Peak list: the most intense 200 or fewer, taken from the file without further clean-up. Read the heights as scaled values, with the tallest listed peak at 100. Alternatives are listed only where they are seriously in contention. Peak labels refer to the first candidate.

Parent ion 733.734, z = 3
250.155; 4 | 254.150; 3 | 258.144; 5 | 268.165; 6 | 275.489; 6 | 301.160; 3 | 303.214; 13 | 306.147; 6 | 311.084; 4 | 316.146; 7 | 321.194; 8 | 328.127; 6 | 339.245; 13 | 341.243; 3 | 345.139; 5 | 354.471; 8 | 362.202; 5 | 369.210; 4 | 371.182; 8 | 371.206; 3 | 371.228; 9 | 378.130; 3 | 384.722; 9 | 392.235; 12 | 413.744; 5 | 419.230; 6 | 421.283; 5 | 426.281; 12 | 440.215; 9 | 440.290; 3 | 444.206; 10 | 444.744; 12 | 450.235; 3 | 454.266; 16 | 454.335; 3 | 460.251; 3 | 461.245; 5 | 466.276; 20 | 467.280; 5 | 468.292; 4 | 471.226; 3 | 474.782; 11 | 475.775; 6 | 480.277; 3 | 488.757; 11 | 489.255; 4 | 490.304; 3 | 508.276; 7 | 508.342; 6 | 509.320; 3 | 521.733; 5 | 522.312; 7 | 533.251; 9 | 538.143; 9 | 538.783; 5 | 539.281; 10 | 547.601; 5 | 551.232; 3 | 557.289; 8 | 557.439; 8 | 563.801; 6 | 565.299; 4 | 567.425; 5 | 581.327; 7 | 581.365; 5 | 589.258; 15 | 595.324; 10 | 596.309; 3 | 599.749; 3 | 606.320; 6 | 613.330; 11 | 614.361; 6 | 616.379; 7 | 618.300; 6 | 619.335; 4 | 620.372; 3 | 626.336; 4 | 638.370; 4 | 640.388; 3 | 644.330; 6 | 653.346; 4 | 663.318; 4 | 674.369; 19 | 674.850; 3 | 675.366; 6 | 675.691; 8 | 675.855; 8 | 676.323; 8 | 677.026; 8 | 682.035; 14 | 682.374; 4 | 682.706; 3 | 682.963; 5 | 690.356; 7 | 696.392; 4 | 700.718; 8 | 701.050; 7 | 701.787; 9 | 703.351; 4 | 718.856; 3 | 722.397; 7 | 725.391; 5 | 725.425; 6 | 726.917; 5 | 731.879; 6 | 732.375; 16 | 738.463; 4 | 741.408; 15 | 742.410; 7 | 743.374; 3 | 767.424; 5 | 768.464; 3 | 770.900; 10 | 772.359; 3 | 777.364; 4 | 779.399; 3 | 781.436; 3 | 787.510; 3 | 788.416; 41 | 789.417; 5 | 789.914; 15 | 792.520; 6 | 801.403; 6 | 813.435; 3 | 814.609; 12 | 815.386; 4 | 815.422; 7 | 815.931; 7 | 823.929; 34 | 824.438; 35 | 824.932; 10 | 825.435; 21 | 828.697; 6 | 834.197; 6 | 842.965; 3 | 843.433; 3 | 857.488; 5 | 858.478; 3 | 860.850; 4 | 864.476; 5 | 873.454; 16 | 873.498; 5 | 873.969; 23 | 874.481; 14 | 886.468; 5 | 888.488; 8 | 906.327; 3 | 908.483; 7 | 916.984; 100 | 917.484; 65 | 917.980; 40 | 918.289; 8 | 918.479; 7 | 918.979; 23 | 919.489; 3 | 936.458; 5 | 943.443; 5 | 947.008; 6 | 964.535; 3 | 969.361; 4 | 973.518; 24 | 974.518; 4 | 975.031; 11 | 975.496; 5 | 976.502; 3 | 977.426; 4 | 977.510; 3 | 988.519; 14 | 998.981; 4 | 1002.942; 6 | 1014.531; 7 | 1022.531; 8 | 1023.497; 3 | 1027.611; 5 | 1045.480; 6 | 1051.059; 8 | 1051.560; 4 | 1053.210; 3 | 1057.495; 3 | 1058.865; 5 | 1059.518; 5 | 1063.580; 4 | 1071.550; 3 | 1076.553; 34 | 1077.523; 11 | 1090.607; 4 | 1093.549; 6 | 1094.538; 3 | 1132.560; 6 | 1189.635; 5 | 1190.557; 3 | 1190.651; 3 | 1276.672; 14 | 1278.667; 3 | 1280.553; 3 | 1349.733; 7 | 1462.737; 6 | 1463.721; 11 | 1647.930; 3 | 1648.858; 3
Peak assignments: y2+ (303.214), y3+ (466.276), y5+ (741.408), y5++ (371.206), y6+ (888.488), y6++ (444.744), y7+ (975.496), y8+ (1076.553), y8++ (538.783), y9+ (1189.635), y9++ (595.324), y10+ (1276.672), y11++ (674.369), y12+ (1462.737), y12++ (731.879), y13++ (788.416), y14++ (823.929), y15++ (873.454), y16++ (916.984), y17++ (973.518), b3+ (254.150), b5+ (454.266), y4-NH3+ (596.309), y8-NH3+ (1059.518), y13-H2O++ (779.399), y14-NH3++ (815.422), y15-H2O++ (864.476), y16-NH3++ (908.483), y17-H2O++ (964.535), int. SVA (258.144), int. GPI (268.165), int. ISVA (371.228), int. PISVAI (581.365), y3+ M+1 (467.280), y5+ M+1 (742.410), y14-NH3++ M+1 (815.931), y14++ M+1 (824.438), y14++ M+2 (824.932), y16++ M+1 (917.484), y16++ M+2 (917.980), y16++ M+3 (918.479), y7+ M+1 (976.502), y7+ M+2 (977.510)
First choice: VGPISVAIDASLTSFQFYRK
Assignment confidence: 0.99
Modifications: none; Formula: C102H159N25O29; Theoretical neutral mass: 2198.1736 Da; Intensity explained: 40%; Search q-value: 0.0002; Observed mass: 2198.180 Da; Order not fixed by the main ion series: V1-P3, Q16-F17, R19-K20

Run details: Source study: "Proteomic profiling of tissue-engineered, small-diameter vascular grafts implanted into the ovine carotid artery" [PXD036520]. Organism of origin: Ovis aries. Protease: trypsin. Measured on timsTOF Pro.